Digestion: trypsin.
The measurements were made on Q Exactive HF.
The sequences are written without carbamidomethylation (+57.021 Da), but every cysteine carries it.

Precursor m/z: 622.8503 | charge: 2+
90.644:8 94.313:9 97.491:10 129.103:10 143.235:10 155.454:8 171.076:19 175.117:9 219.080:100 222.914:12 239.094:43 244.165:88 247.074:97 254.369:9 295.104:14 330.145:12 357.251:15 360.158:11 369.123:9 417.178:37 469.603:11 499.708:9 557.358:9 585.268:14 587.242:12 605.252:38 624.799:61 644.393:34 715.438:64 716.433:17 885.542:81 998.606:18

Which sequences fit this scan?
DMLGLASSLLPK [0.99]

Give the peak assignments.
ion	m/z
y(1)-H2O	129.103
a(2)	219.080
y(2)	244.165
b(2)	247.074
y(3)	357.251
b(3)	360.158
b(4)	417.178
y(5)	557.358
y(6)	644.393
y(7)	715.438
y(9)	885.542
y(10)	998.606

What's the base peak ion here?
For m/z 219.080, the assignment is a(2): the first 2 residues (DM), charge 1+, minus CO.